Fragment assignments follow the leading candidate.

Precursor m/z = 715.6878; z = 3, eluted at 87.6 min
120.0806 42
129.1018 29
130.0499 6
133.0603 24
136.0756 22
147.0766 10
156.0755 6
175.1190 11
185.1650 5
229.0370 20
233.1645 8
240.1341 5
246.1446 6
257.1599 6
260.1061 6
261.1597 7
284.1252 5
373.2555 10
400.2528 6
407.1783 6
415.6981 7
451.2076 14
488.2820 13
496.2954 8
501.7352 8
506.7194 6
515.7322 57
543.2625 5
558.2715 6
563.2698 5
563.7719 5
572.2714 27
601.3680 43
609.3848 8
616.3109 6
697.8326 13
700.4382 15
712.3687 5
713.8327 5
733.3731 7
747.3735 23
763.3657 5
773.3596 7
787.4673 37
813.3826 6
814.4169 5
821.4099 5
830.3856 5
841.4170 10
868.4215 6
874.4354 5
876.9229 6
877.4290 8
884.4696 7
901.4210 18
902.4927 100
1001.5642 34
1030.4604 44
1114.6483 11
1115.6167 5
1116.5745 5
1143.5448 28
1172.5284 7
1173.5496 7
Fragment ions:
133.0603,y1
246.1446,y2
257.1599,b2
712.3687,b7
841.4170,b8
1116.5745,b10
616.3109,b11²⁺
697.8326,b12²⁺
747.3735,b13²⁺
876.9229,b15²⁺
240.1341,b2-NH3
120.0806,b2-H2O²⁺
868.4215,b15-NH3²⁺
136.0756,immonium Y
877.4290,b15²⁺+i
Top candidate: KQGVNNAEKFDYVMQFLN
Probability: 99%
Alternatives: none
PTMs: none; Molecular formula: C96H145N25O29S; Error: +2.6 ppm; Bonds covered: 10 of 17; Taxon: Homo sapiens; Observed mass: 2144.042 Da; Stretches of unproven order: K1-Q2, G3-A7, K9-F10, M14-Q15

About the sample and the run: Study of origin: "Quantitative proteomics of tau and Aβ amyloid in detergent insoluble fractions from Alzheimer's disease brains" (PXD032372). Material from Homo sapiens was analysed. Recorded for this sample: material: frontal cortex; clinical group: Alzheimer's disease. Proteolytic enzyme: Lys-N. Instrument = Orbitrap Eclipse; fragmentation = HCD.